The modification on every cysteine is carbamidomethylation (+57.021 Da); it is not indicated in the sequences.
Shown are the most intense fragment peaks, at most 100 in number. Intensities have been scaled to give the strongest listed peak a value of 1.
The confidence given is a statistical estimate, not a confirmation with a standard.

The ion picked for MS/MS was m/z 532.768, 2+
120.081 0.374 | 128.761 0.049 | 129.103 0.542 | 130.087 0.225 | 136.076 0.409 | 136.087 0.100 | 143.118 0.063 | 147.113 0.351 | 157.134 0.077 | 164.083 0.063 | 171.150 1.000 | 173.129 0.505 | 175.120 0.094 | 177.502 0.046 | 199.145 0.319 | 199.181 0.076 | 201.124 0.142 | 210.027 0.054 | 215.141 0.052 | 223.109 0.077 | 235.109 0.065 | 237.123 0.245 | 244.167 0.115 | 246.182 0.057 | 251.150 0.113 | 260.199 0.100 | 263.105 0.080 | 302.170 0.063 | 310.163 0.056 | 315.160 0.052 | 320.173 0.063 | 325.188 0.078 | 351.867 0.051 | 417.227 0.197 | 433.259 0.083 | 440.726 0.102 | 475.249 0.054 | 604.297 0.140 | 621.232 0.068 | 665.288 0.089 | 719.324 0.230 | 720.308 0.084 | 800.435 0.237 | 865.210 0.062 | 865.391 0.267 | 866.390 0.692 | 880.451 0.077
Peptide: VVFDEDNVK
Match confidence: confident
Mods: none | Stretches of unproven order: D6-N7
Ions assigned:
120.081 → imm. F
129.103 → y1-H2O
130.087 → y1-NH3
147.113 → y1
171.150 → a2
199.145 → b2
235.109 → internal FD-CO
246.182 → y2
263.105 → internal FD
475.249 → y4
604.297 → y5
719.324 → y6
866.390 → y7

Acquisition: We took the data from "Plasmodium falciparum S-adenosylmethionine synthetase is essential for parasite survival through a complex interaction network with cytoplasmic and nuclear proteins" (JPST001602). Sample details: organism: Plasmodium falciparum; strain: NF54; extract: streptavidin pull-down of biotinylated proteins; method: nanoLC-MS/MS Orbitrap Exploris 480 DDA positive mode. The peptides result from digestion with trypsin. These are HCD spectra.